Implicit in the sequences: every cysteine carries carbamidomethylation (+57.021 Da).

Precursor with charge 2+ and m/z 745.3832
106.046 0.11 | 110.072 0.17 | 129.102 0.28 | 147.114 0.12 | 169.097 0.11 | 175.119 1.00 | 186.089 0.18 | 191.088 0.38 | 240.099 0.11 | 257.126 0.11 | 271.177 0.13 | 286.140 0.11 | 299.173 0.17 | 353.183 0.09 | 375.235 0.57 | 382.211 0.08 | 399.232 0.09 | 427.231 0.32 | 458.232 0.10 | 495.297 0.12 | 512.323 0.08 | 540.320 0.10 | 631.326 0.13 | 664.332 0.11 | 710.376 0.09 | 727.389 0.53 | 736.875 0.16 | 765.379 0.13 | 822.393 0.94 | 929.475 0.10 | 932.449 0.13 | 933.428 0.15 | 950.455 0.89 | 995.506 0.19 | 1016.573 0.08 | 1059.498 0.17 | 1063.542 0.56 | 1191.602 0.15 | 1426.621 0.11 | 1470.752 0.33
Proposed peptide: LGQQLQGTTTTADR [99%]
Modifications: none
Molecular formula: C60H104N20O24
Calculated monoisotopic mass: 1488.7532 Da
Precursor error: -0.9 ppm
Intensity explained: 56%
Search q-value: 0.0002
Source protein: nitrate reductase (quinone) (narG1, A0ABY3YTN7)
Organism: Streptomyces rimosus
Measured neutral mass: 1488.752 Da
Stretches of unproven order: L1-Q3, T9-D13
Assignments:
  175.119 y1
  186.089 internal GQ
  257.126 internal QQ
  271.177 a3
  299.173 b3
  427.231 b4
  512.323 a5
  540.320 b5
  664.332 y6
  736.875 precursor-NH3 2+
  765.379 y7
  822.393 y8
  932.449 y9-H2O
  933.428 y9-NH3
  950.455 y9
  1063.542 y10
  1191.602 y11

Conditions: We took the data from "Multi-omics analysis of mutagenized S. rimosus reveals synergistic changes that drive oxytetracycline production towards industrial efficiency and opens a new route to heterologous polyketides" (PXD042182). Organism(s): Streptomyces rimosus subsp. rimosus. Digest: trypsin. Mass spectrometer used: Q Exactive HF. Note that fragments of known charge are reported as if singly charged.